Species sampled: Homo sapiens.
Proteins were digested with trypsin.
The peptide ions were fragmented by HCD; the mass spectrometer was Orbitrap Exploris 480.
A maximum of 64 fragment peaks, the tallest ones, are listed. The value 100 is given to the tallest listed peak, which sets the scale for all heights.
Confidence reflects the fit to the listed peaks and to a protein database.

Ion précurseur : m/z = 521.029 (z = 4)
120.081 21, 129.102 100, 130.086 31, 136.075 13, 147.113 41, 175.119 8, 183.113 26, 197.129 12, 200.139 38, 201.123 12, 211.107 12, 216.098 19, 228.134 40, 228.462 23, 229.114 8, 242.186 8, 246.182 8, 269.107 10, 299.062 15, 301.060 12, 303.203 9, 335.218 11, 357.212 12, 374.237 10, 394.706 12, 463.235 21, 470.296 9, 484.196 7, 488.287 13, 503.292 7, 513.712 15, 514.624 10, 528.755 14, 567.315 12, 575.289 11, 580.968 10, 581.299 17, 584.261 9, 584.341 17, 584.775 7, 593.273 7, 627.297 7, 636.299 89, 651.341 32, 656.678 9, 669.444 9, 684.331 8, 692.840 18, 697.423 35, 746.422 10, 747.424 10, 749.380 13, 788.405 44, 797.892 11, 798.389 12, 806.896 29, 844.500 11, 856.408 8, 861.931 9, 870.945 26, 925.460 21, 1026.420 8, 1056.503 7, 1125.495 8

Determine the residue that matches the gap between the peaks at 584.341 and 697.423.
The distance between the peaks is 113.082, which fits the residue mass of leucine or isoleucine (L/I), 113.084.

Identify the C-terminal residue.
Lysine, i.e. K.

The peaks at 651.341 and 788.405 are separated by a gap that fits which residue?
The gap is 137.064, which matches histidine (H), residue mass 137.059.

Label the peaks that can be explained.
147.11: y1, 246.18: y2, 303.20: y3, 374.24: y4, 488.29: y5, 651.34: y6, 788.41: y7, 394.71: y7++, 925.46: y8, 463.24: y8++, 1056.50: y9, 528.76: y9++, 636.30: y11++, 692.84: y12++, 749.38: y13++, 806.90: y14++, 870.95: y15++, 580.97: y15+++, 656.68: y17+++, 228.13: b2, 584.34: b5, 697.42: b6, 129.10: y1-H2O, 130.09: y1-NH3, 357.21: y4-NH3, 627.30: y11-H2O++, 684.33: y12-NH3++, 797.89: y14-H2O++, 798.39: y14-NH3++, 861.93: y15-H2O++, 211.11: b2-NH3, 567.32: b5-NH3, 200.14: a2, 183.11: int. LS-H2O, 201.12: int. LS, 216.10: int. SQ, 242.19: int. IK, 269.11: int. MH, 470.30: int. IKDL, 484.20: int. SQMH, 136.08: immonium Y, 581.30: y15+++ isotope

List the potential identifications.
LNIKDLLSQMHHYNAGVK
How sure: 99%

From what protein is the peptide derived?
Testis-expressed protein 10 (TEX10, Q9NXF1), residues 57 to 74.

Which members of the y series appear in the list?
y1, y2, y3, y4, y5, y6, y7, y8, y9, y11, y12, y13, y14, y15 and y17.

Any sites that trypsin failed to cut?
The chain stayed uncut after K4, which makes 1.

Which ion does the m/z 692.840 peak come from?
The ion y12++ accounts for m/z 692.840: the last 12 residues (LSQMHHYNAGVK), charge 2+.